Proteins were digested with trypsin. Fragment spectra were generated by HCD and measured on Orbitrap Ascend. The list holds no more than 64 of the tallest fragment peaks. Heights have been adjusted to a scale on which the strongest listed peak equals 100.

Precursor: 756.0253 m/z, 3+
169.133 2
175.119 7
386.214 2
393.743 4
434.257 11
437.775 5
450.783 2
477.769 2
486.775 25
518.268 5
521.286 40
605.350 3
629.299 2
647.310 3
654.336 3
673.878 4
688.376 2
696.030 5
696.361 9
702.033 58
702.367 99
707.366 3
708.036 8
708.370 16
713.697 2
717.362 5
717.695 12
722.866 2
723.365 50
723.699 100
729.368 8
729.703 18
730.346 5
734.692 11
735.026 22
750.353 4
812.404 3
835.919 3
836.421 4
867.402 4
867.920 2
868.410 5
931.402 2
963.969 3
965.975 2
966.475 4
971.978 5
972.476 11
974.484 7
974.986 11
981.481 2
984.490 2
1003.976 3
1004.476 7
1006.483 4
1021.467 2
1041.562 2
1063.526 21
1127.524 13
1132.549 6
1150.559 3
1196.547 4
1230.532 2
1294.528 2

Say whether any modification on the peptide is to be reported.
Yes. Present: a TMTpro tag on the N-terminus, phosphorylation on S7 and oxidation on M11.

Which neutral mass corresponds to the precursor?
The m/z less the proton mass (1.00728), all multiplied by 3, is 2265.054 Da.

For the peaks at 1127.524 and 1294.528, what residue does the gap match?
The separation is 167.004, consistent with serine (S) with phosphorylation at residue mass 166.998.

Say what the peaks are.
175.12 y1; 518.27 y4; 647.31 y5; 931.40 y7; 1127.52 y9; 1294.53 y10; 434.26 b1; 393.74 b4²⁺; 486.78 b6²⁺; 629.30 y5-H2O; 730.35 y6-CH4SO; 867.40 y7-CH4SO; 966.48 y8-CH4SO; 1063.53 y9-CH4SO; 1196.55 y10-H3PO4; 1230.53 y10-CH4SO; 867.92 y15-H3PO4²⁺; 477.77 b6-H2O²⁺; 1041.56 b7-H3PO4; 521.29 b7-H3PO4²⁺; 723.37 p-H3PO4³⁺; 734.69 p-CH4SO³⁺; 750.35 p-NH3³⁺; 723.70 p-H3PO4³⁺ 13C; 735.03 p-CH4SO³⁺ 13C

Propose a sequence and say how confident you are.
(tmtpro)-EPVRADS(ph)PVHM(ox)EQQSR
Certainty: 0.99

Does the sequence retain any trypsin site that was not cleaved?
The missed-cleavage count is 1, with no cut after R4.

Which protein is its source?
Mediator of RNA polymerase II transcription subunit 26 (MED26, O95402), residues 441 to 456.

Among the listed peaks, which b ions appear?
b1, b4 and b6.

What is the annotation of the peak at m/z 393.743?
At m/z 393.743 the ion is b4²⁺, which denotes the first 4 residues (EPVR), charge 2+.